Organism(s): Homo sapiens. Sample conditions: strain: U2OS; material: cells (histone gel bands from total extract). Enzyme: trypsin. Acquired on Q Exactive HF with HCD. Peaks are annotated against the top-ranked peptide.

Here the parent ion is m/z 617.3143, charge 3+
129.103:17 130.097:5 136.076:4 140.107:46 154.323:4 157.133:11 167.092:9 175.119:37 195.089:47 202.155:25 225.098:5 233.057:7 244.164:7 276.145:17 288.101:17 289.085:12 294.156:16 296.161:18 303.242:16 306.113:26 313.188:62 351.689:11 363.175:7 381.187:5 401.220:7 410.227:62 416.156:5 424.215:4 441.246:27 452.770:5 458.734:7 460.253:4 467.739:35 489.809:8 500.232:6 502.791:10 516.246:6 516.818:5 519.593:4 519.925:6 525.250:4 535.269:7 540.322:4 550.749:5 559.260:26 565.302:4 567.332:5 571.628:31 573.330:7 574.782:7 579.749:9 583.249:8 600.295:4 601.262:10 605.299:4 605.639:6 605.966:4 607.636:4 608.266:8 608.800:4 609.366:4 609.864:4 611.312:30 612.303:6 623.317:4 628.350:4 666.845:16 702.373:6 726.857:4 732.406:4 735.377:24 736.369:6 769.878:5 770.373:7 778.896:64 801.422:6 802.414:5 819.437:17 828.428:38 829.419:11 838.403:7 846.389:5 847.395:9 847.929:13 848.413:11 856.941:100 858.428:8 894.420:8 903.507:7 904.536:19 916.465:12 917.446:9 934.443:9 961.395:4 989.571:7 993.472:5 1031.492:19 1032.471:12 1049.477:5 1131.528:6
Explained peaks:
175.12 y1
732.41 y7
819.44 y8
410.23 y8²⁺
467.74 y9²⁺
1049.48 y10
525.25 y10²⁺
574.78 y11²⁺
666.85 y12²⁺
735.38 y13²⁺
778.90 y14²⁺
828.43 y15²⁺
856.94 y16²⁺
571.63 y16³⁺
195.09 b2
294.16 b3
381.19 b4
702.37 b6
351.69 b6²⁺
801.42 b7
401.22 b7²⁺
916.47 b8
458.73 b8²⁺
1031.49 b9
516.25 b9²⁺
838.40 b16²⁺
628.35 y6-NH3
802.41 y8-NH3
917.45 y9-NH3
1032.47 y10-NH3
1131.53 y11-NH3
726.86 y13-NH3²⁺
769.88 y14-H2O²⁺
770.37 y14-NH3²⁺
847.93 y16-H2O²⁺
848.41 y16-NH3²⁺
276.15 b3-H2O
363.18 b4-H2O
500.23 b5-H2O
550.75 b10-H2O²⁺
829.42 b16-H2O²⁺
167.09 a2
611.31 parent-H2O³⁺
225.10 int(SH)
Plausible peptides: {"HGVSHK(+56.03)VDDSSGSIGRR": "90%"}
Formula: C75H124N28O27 | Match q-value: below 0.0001 | Source protein: Glycine--tRNA ligase (GARS1, P41250) | Protein's organism: Homo sapiens | Residues whose order the peaks leave open: S11-R16